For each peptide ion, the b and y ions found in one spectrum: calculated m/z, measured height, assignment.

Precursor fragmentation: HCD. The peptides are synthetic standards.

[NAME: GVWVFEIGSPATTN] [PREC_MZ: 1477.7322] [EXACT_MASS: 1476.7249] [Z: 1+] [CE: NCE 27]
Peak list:
{234.108, 1%} "y2"
{335.156, 8%} "y3"
{343.176, 21%} "b3"
{442.245, 24%} "b4"
{503.246, 100%} "y5"
{589.313, 16%} "b5"
{590.278, 26%} "y6"
{647.299, 15%} "y7"
{718.356, 49%} "b6"
{760.384, 21%} "y8"
{831.440, 41%} "b7"
{888.461, 18%} "b8"
{889.426, 9%} "y9"
{975.493, 34%} "b9"
{1036.495, 8%} "y10"
{1135.563, 2%} "y11"
{1143.583, 6%} "b11"
{1244.631, 4%} "b12"
{1321.642, 3%} "y12"
{1345.679, 3%} "b13"
$$$$

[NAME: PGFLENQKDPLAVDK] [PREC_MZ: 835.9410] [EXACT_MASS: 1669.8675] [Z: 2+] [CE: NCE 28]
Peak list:
{147.113, 15%} "y1"
{155.081, 13%} "b2"
{262.140, 50%} "y2"
{302.150, 37%} "b3"
{361.208, 32%} "y3"
{415.234, 14%} "b4"
{432.245, 27%} "y4"
{515.254, 3%} "b9²⁺"
{544.277, 23%} "b5"
{545.329, 1%} "y5"
{563.780, 3%} "b10²⁺"
{564.306, 2%} "y10²⁺"
{620.322, 5%} "b11²⁺"
{628.828, 3%} "y11²⁺"
{642.382, 100%} "y6"
{655.841, 21%} "b12²⁺"
{658.320, 8%} "b6"
{685.370, 11%} "y12²⁺"
{705.375, 16%} "b13²⁺"
{757.409, 15%} "y7"
{758.904, 16%} "y13²⁺"
{762.888, 28%} "b14²⁺"
{786.378, 11%} "b7"
{787.415, 18%} "y14²⁺"
{885.504, 15%} "y8"
{914.473, 14%} "b8"
{1013.563, 7%} "y9"
{1029.500, 54%} "b9"
{1127.605, 20%} "y10"
{1239.637, 12%} "b11"
{1256.648, 16%} "y11"
{1310.674, 12%} "b12"
{1369.732, 5%} "y12"
{1409.742, 12%} "b13"
{1524.769, 3%} "b14"
$$$$

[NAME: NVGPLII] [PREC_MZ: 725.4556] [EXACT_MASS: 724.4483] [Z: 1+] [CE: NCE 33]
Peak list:
{214.119, 86%} "b2"
{245.186, 78%} "y2"
{271.140, 28%} "b3"
{368.193, 34%} "b4"
{455.323, 100%} "y4"
{481.277, 95%} "b5"
{512.344, 42%} "y5"
{594.361, 76%} "b6"
$$$$

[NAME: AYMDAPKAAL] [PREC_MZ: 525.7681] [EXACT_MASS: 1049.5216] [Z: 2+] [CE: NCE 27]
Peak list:
{132.102, 13%} "y1"
{203.139, 4%} "y2"
{235.108, 79%} "b2"
{366.148, 6%} "b3"
{402.271, 3%} "y4"
{408.718, 24%} "y8²⁺"
{424.702, 2%} "b8²⁺"
{460.221, 1%} "b9²⁺"
{481.175, 8%} "b4"
{490.250, 9%} "y9²⁺"
{499.324, 58%} "y5"
{552.212, 6%} "b5"
{570.361, 34%} "y6"
{685.388, 75%} "y7"
{816.428, 100%} "y8"
{848.397, 8%} "b8"
{919.434, 14%} "b9"
{979.492, 2%} "y9"
$$$$

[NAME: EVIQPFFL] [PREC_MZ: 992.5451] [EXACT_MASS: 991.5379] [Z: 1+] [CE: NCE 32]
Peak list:
{229.118, 75%} "b2"
{279.170, 66%} "y2"
{342.202, 26%} "b3"
{426.239, 15%} "y3"
{470.261, 9%} "b4"
{523.292, 100%} "y4"
{567.314, 3%} "b5"
{651.350, 7%} "y5"
{714.382, 3%} "b6"
{861.451, 3%} "b7"
$$$$

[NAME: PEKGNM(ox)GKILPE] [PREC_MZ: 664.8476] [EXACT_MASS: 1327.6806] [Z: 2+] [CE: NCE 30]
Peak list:
{227.103, 6%} "b2"
{245.113, 100%} "y2"
{355.198, 2%} "b3"
{358.197, 9%} "y3"
{429.711, 2%} "b8²⁺"
{486.253, 7%} "b9²⁺"
{542.795, 19%} "b10²⁺"
{551.800, 8%} "y10²⁺"
{591.321, 4%} "b11²⁺"
{616.321, 3%} "y11²⁺"
{971.498, 5%} "b9"
{974.498, 3%} "y9"
{1084.582, 37%} "b10"
{1102.593, 1%} "y10"
$$$$

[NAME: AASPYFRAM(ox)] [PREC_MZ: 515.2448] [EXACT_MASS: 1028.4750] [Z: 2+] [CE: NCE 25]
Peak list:
{143.081, 14%} "b2"
{166.053, 9%} "y1"
{230.114, 15%} "b3"
{237.090, 2%} "y2"
{352.165, 5%} "y5²⁺"
{393.191, 5%} "y3"
{400.692, 100%} "y6²⁺"
{444.208, 56%} "y7²⁺"
{540.260, 17%} "y4"
{637.298, 2%} "b6"
{703.323, 19%} "y5"
{793.399, 1%} "b7"
{800.376, 45%} "y6"
{887.408, 13%} "y7"
$$$$

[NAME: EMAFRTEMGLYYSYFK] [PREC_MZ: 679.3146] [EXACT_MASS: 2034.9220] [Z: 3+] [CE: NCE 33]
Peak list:
{147.113, 47%} "y1"
{261.090, 10%} "b2"
{294.181, 96%} "y2"
{457.245, 53%} "y3"
{544.277, 93%} "y4"
{635.297, 3%} "b5"
{701.323, 4%} "y11²⁺"
{707.340, 99%} "y5"
{736.345, 8%} "b6"
{779.374, 11%} "y12²⁺"
{852.908, 14%} "y13²⁺"
{865.387, 15%} "b7"
{870.403, 100%} "y6"
{888.427, 43%} "y14²⁺"
{953.947, 4%} "y15²⁺"
{983.487, 14%} "y7"
{1040.509, 34%} "y8"
{1053.449, 28%} "b9"
{1166.533, 8%} "b10"
{1171.549, 8%} "y9"
$$$$

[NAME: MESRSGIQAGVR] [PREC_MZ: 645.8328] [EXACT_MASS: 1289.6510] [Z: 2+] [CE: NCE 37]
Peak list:
{175.119, 38%} "y1"
{261.090, 19%} "b2"
{274.187, 2%} "y2"
{331.209, 6%} "y3"
{348.122, 2%} "b3"
{402.246, 10%} "y4"
{472.275, 3%} "y9²⁺"
{480.732, 2%} "b9²⁺"
{504.223, 8%} "b4"
{509.243, 2%} "b10²⁺"
{515.791, 100%} "y10²⁺"
{530.305, 13%} "y5"
{580.313, 3%} "y11²⁺"
{591.255, 2%} "b5"
{643.389, 5%} "y6"
{648.277, 3%} "b6"
{700.410, 18%} "y7"
{761.361, 10%} "b7"
{787.442, 39%} "y8"
{889.420, 9%} "b8"
{960.457, 6%} "b9"
{1017.478, 18%} "b10"
{1116.547, 7%} "b11"
$$$$

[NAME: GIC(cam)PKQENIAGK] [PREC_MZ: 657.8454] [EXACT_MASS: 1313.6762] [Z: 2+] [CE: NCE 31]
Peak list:
{147.113, 14%} "y1"
{171.113, 9%} "b2"
{204.134, 46%} "y2"
{275.171, 37%} "y3"
{331.143, 30%} "b3"
{388.255, 5%} "y4"
{444.251, 8%} "y8²⁺"
{464.221, 8%} "b8²⁺"
{492.777, 29%} "y9²⁺"
{502.298, 7%} "y5"
{520.763, 2%} "b9²⁺"
{556.291, 2%} "b5"
{572.793, 90%} "y10²⁺"
{629.335, 2%} "y11²⁺"
{631.341, 9%} "y6"
{684.350, 4%} "b6"
{759.400, 14%} "y7"
{813.392, 6%} "b7"
{887.495, 10%} "y8"
{927.435, 22%} "b8"
{984.547, 100%} "y9"
{1040.519, 8%} "b9"
{1111.556, 11%} "b10"
{1144.578, 16%} "y10"
{1168.578, 4%} "b11"
$$$$